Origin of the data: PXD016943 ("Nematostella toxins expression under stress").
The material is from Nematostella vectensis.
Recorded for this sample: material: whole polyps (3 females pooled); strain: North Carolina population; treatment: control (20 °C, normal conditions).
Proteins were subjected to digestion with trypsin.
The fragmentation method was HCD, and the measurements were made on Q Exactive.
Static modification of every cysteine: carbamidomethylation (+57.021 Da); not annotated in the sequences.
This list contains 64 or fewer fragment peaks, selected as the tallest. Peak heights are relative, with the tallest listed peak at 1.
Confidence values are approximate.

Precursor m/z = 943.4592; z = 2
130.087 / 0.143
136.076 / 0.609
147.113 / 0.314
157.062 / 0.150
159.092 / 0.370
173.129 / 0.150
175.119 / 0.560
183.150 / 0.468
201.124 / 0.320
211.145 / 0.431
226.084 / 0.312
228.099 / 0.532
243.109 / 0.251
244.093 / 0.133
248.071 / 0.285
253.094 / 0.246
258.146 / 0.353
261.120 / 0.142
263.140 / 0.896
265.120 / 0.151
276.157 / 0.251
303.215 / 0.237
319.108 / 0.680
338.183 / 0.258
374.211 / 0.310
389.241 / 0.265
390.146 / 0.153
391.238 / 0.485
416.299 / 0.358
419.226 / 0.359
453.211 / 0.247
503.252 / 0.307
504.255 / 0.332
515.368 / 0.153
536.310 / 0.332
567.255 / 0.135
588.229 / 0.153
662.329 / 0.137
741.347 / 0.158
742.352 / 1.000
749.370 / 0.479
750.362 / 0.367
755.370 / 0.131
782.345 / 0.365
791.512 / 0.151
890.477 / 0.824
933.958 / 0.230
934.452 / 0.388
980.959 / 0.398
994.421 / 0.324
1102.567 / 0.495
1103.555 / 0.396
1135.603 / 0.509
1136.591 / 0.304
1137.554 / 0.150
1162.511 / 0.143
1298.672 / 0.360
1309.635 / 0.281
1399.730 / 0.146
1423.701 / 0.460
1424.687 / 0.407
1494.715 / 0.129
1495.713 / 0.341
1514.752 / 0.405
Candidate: (+42.01)-SNQDTYNDDLYVLKR
Chance of being right: 99%
Theoretical neutral mass: 1884.8854 Da | Precursor mass error: +9.8 ppm | Source protein: Ribonucleoside-diphosphate reductase (NEMVEDRAFT_v1g158066, A7RFW8) | Protein positions: 2-16 | Taxon: Nematostella vectensis | Observed mass: 1884.904 Da
Assigned peaks:
130.087 / 0.143 ?
136.076 / 0.609 imm(Y)
147.113 / 0.314 ?
157.062 / 0.150 ?
159.092 / 0.370 ?
173.129 / 0.150 ?
175.119 / 0.560 y_1+
183.150 / 0.468 ?
201.124 / 0.320 ?
211.145 / 0.431 ?
226.084 / 0.312 b_2-H2O+
228.099 / 0.532 ?
243.109 / 0.251 ?
244.093 / 0.133 b_2+
248.071 / 0.285 ?
253.094 / 0.246 ?
258.146 / 0.353 ?
261.120 / 0.142 ?
263.140 / 0.896 ?
265.120 / 0.151 ?
276.157 / 0.251 ?
303.215 / 0.237 y_2+
319.108 / 0.680 ?
338.183 / 0.258 ?
374.211 / 0.310 ?
389.241 / 0.265 ?
390.146 / 0.153 ?
391.238 / 0.485 ?
416.299 / 0.358 y_3+
419.226 / 0.359 ?
453.211 / 0.247 ?
503.252 / 0.307 ?
504.255 / 0.332 ?
515.368 / 0.153 y_4+
536.310 / 0.332 ?
567.255 / 0.135 ?
588.229 / 0.153 b_5+
662.329 / 0.137 ?
741.347 / 0.158 ?
742.352 / 1.000 ?
749.370 / 0.479 y_12-NH3++
750.362 / 0.367 ?
755.370 / 0.131 ?
782.345 / 0.365 ?
791.512 / 0.151 y_6+
890.477 / 0.824 ?
933.958 / 0.230 ?
934.452 / 0.388 precursor-H2O++
980.959 / 0.398 ?
994.421 / 0.324 ?
1102.567 / 0.495 ?
1103.555 / 0.396 ?
1135.603 / 0.509 y_9+
1136.591 / 0.304 ?
1137.554 / 0.150 ?
1162.511 / 0.143 ?
1298.672 / 0.360 y_10+
1309.635 / 0.281 ?
1399.730 / 0.146 y_11+
1423.701 / 0.460 ?
1424.687 / 0.407 ?
1494.715 / 0.129 ?
1495.713 / 0.341 ?
1514.752 / 0.405 y_12+